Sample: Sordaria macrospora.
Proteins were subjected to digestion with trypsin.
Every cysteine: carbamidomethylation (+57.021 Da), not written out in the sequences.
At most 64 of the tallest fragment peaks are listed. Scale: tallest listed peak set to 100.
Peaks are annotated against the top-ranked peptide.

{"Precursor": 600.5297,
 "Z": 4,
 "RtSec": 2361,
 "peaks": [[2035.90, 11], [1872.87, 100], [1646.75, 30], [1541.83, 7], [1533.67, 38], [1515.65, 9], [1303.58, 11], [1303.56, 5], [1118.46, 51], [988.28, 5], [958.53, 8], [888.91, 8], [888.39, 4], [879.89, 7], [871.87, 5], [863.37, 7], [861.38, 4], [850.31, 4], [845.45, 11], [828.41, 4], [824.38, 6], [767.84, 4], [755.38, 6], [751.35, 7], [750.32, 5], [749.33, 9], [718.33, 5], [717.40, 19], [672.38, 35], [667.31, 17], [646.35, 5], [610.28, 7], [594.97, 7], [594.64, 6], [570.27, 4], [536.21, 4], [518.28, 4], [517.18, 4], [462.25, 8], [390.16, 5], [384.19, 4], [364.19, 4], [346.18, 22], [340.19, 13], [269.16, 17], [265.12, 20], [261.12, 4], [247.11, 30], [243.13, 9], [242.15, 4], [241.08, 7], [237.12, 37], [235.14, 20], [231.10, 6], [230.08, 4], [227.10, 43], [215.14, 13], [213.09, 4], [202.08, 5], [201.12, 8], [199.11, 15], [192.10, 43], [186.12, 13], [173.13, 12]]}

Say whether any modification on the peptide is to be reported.
No, nothing to report.

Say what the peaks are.
173.13 [TV-CO internal], 186.12 [GK internal], 199.11 [PE-CO internal], 201.12 [TV internal], 213.09 [TE-H2O internal], 215.14 [IT internal], 227.10 [PE internal], 231.10 [TE internal], 237.12 [a2], 243.13 [EI internal], 247.11 [b2-H2O], 261.12 [YP internal], 265.12 [b2], 269.16 [y2], 340.19 [PEI internal], 346.18 [b3-H2O], 364.19 [b3], 384.19 [y3], 390.16 [YPE internal], 570.27 [PEITE internal], 610.28 [y5], 667.31 [y6], 861.38 [y8], 879.89 [y16-NH3++], 1118.46 [y10], 1303.58 [y12], 1515.65 [y14-H2O], 1533.67 [y14], 1646.75 [y15], 1872.87 [y17], 2035.90 [y18]

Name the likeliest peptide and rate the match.
YTVYPEITEGKPCGHGPEDHI, near certain

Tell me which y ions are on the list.
y2, y3, y5, y6, y8, y10, y12, y14, y15, y17 and y18.

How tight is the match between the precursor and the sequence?
The theoretical value, m/z 600.5298, yields a relative error of -0.1 ppm.

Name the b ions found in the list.
b2 and b3.

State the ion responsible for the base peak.
The ion at m/z 1872.87 is y17, corresponding to the last 17 residues (PEITEGKPCGHGPEDHI), charge 1+.